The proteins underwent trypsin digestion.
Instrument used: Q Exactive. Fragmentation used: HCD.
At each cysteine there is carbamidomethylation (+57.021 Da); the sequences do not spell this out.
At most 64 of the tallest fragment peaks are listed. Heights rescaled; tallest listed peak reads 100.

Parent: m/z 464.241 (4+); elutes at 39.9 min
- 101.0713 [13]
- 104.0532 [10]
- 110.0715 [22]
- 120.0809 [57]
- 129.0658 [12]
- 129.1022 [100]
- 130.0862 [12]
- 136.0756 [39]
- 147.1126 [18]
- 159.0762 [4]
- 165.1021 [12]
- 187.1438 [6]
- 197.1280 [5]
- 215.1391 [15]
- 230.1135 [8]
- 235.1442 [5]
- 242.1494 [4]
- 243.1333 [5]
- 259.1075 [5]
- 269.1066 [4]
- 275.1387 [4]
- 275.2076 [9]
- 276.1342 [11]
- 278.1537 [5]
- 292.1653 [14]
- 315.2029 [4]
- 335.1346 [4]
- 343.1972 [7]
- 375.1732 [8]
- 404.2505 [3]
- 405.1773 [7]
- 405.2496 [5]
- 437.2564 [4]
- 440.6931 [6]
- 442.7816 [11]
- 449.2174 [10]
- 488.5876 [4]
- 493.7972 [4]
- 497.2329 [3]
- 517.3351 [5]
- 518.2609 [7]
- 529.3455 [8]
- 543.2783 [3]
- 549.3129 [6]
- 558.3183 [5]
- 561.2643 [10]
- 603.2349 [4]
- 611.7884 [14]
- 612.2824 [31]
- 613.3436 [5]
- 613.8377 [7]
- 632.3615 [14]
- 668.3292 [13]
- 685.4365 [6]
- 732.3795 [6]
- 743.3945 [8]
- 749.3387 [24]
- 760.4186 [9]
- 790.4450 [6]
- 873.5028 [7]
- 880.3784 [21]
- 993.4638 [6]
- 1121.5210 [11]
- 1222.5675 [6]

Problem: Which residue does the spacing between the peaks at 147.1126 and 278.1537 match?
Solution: The residue matching the gap of 131.0411 is methionine (M), residue mass 131.0405.

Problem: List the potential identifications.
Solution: AGVYKLTGAIMHYGNMK
Chance of being right: 99%

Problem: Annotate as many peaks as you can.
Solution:
ion	m/z
a2	101.0713
imm. M	104.0532
imm. H	110.0715
b2	129.0658
y1-H2O	129.1022
y1-NH3	130.0862
imm. Y	136.0756
y1	147.1126
internal-TG	159.0762
internal-LT-CO	187.1438
internal-LT-H2O	197.1280
internal-LT	215.1391
internal-TGA	230.1135
internal-GAI	242.1494
internal-MH	269.1066
y2	278.1537
internal-YK	292.1653
internal-YGN	335.1346
internal-LTGA	343.1972
y6²⁺	375.1732
internal-YKL	405.2496
y7²⁺	440.6931
y4	449.2174
y13³⁺	488.5876
y8²⁺	497.2329
y10²⁺	561.2643
y11²⁺	611.7884
y5	612.2824
y12²⁺	668.3292
y13²⁺	732.3795
y6	749.3387
b8	790.4450
y7	880.3784
y8	993.4638
y10	1121.5210
y11	1222.5675
Likely interfering peptide: FQELLQDLEKK (3+, m/z 464.26): y2 275.2076, b2 276.1342, y3 404.2505, b3 405.1773, y4 517.3351, b4 518.2609, y5 632.3615, y6 760.4186, y7 873.5028